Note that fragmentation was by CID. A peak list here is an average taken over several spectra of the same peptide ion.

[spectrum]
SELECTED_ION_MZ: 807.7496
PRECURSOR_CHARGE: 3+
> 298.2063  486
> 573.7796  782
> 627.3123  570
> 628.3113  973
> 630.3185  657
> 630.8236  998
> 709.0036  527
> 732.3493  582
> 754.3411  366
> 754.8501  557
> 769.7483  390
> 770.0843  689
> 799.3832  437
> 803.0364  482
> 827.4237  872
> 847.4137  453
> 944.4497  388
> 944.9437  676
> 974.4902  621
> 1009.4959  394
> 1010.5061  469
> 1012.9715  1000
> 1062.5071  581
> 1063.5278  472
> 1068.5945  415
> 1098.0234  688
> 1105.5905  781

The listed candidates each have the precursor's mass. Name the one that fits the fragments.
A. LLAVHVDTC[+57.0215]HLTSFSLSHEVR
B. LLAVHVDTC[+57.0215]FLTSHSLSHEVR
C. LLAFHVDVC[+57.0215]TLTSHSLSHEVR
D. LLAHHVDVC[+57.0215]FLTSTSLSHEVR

Chosen: A (LLAVHVDTC[+57.0215]HLTSFSLSHEVR). Matched b and y ions per candidate: 11 for A, 8 for B, 5 for C and 5 for D.

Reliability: confident
Fragment matches:
b(3): 298.21
b(10)^2+: 573.78
y(5): 627.31
b(11)^2+: 630.32
b(11)^2+ 13C: 630.82
y(19)^3+: 732.35
y(7): 827.42
y(16)^2+: 944.45
y(16)^2+ 13C: 944.94
y(8): 974.49
b(9): 1009.50
b(9) 13C: 1010.51
y(17)^2+: 1012.97
y(18)^2+: 1062.51
y(19)^2+: 1098.02